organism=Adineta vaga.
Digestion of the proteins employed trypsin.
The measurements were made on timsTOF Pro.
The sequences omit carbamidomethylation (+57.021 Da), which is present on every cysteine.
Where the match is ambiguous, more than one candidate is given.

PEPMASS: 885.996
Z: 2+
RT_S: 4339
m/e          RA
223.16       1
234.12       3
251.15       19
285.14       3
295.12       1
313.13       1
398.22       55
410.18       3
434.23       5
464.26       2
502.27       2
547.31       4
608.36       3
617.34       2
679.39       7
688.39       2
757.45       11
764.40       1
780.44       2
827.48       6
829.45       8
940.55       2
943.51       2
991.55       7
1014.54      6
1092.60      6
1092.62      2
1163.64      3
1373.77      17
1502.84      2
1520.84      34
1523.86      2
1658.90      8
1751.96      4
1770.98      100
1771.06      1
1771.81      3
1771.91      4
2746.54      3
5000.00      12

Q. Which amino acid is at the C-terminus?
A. Lysine, symbol K.

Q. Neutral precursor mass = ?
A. 1769.977 Da, i.e. (m/z − 1.00728) × 2.

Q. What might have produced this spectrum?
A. IHFPLATYAPIISAEK
Assignment confidence: 99%

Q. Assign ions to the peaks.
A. 434.23 is y4, 547.31 is y5, 757.45 is y7, 991.55 is y9, 1092.60 is y10, 1163.64 is y11, 1373.77 is y13, 1520.84 is y14, 829.45 is y15^2+, 251.15 is b2, 398.22 is b3, 608.36 is b5, 679.39 is b6, 780.44 is b7, 943.51 is b8, 1014.54 is b9, 223.16 is a2, 1770.98 is parent, 285.14 is int(HF)

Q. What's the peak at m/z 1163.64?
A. At m/z 1163.64: y11, corresponding to the last 11 residues (ATYAPIISAEK), charge 1+.

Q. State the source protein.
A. Tubulin alpha chain (J9RXC2), residues 248 to 263 (shared; other genes: 35).